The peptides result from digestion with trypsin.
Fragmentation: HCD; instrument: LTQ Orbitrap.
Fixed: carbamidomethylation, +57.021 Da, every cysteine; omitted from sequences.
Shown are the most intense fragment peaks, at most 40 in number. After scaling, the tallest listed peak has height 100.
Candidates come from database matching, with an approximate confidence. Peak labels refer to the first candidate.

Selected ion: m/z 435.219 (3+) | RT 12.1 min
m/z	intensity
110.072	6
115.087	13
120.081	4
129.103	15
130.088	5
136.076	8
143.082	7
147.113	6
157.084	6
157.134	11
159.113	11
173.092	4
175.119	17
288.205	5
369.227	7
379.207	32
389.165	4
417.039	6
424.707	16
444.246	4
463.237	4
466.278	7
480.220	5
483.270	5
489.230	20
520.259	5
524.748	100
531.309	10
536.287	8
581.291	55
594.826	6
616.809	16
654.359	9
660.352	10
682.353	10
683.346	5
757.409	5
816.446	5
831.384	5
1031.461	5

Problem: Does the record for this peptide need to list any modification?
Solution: No, there is none to report.

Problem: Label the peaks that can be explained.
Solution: a(2)+ = 115.087 | b(2)+ = 143.082 | y(1)+ = 175.119 | y(6)++ = 424.707 | y(7)-H2O++ = 480.220 | y(7)++ = 489.230 | y(8)++ = 524.748 | y(9)++ = 581.291 | y(10)++ = 616.809 | y(6)-NH3+ = 831.384 | y(8)-NH3+ = 1031.461

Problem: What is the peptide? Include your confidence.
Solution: AAIAECEEVRR
Reliability: 99%

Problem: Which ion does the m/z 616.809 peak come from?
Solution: Ion: y(10)++. m/z: 616.809. Corresponds to the last 10 residues (AIAECEEVRR), charge 2+.

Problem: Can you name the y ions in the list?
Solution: y1, y6, y7, y8, y9 and y10.

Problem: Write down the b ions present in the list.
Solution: b2.